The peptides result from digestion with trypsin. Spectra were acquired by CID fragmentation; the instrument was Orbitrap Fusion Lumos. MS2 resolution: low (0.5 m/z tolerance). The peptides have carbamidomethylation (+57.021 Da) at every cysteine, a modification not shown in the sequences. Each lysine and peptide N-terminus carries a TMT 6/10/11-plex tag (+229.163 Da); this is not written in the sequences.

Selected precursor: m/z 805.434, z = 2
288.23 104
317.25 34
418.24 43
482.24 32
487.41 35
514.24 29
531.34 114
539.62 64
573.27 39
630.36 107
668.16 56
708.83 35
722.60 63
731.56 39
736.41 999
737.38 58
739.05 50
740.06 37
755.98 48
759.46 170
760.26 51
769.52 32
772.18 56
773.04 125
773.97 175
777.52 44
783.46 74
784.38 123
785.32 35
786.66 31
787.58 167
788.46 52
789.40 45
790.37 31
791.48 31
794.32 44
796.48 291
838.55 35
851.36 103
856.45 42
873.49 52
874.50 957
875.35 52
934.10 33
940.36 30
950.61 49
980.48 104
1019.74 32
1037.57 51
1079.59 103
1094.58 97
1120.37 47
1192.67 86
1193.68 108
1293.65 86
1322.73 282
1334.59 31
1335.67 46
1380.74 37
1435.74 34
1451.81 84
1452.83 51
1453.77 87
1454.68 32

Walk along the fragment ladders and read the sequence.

Neutral mass 1608.853 Da (precursor m/z 805.434, 2+).

Reading from the C-terminal end, the y series starts at water plus a proton (19.018):
y2 288.23: +269.21 = a gap, perhaps L/I + R
y 573.27: +285.04 = a gap, perhaps E + R, or V + W
y 736.41: +163.14 = Y
y 851.36: +114.95 = D
y 980.48: +129.12 = E
y 1079.59: +99.11 = V
y 1192.67: +113.08 = L/I
y 1293.65: +100.98 = T
Remaining mass between the last y ion and MH+: 316.21 = S with the terminal +229.16

b series (read from the N-terminus; start 1.007, a proton):
b1 317.25: +316.24 = S with the terminal +229.16
b2 418.24: +100.99 = T
b3 531.34: +113.10 = L/I
b4 630.36: +99.02 = V
b5 759.46: +129.10 = E
b6 874.50: +115.04 = D
b7 1037.57: +163.07 = Y
b8 1094.58: +57.01 = G
b9 1193.68: +99.10 = V
b10 1322.73: +129.05 = E
b11 1435.74: +113.01 = L/I
What is left from the last b ion to MH+ less water: 156.11 = R

Sequence matched: STLVEDYGVELR (theoretical mass 1608.856 Da). The masses do not tell L from I, so that choice is not read from the ladders.

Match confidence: 0.99
Peak labels:
288.23 y2
317.25 b1
418.24 b2
531.34 b3
573.27 y5
630.36 b4
731.56 a5
736.41 y6
737.38 y6 iso1
759.46 b5
760.26 b5 iso1
796.48 precursor-H2O++
851.36 y7
856.45 b6-H2O
874.50 b6
875.35 b6 iso1
980.48 y8
1037.57 b7
1079.59 y9
1094.58 b8
1192.67 y10
1193.68 b9
1293.65 y11
1322.73 b10
1435.74 b11